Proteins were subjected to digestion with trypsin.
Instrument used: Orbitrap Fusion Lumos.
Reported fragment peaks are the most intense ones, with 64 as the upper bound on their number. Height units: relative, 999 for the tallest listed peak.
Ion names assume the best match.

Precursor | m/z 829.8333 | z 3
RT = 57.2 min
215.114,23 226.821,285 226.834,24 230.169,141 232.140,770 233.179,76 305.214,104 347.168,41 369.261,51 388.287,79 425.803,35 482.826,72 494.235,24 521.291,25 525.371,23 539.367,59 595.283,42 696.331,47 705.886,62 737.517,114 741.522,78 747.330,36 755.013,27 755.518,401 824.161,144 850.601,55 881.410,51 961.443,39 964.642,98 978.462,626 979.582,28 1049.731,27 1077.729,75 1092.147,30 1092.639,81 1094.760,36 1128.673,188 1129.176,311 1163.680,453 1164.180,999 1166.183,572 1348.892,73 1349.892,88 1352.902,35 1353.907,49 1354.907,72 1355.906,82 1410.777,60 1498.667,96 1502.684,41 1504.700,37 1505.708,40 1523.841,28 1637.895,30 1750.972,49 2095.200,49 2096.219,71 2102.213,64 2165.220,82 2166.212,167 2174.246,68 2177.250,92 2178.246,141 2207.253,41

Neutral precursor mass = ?
Subtract 1.00728 from the m/z and multiply the result by 3: 2486.478 Da.

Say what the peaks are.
[(232.140, "y2 +GR"), (347.168, "y3 +D"), (494.235, "y4 +F"), (595.283, "y5 +T"), (696.331, "y6 +T"), (881.410, "y8 +GQ"), (978.462, "y9 +P"), (1410.777, "y10 +K[TMTpro]"), (705.886, "y10^2"), (1523.841, "y11 +I"), (1637.895, "y12 +N"), (1750.972, "y13 +L"), (737.517, "b1 +[TMTpro]-K[TMTpro]"), (369.261, "b1^2"), (850.601, "b2 +L"), (425.803, "b2^2"), (964.642, "b3 +N"), (482.826, "b3^2"), (1077.729, "b4 +I"), (539.367, "b4^2"), (755.518, "b5^2 +K[TMTpro]"), (1128.673, "b12^2"), (215.114, "y2-NH3"), (961.443, "y9-NH3"), (1049.731, "a4"), (824.161, "p-NH3^3"), (305.214, "intact tag"), (1129.176, "b12^2 iso1")]

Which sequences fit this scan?
1. [TMTpro]-K[TMTpro]LNIK[TMTpro]PGQTTFDGR (confidence 99%)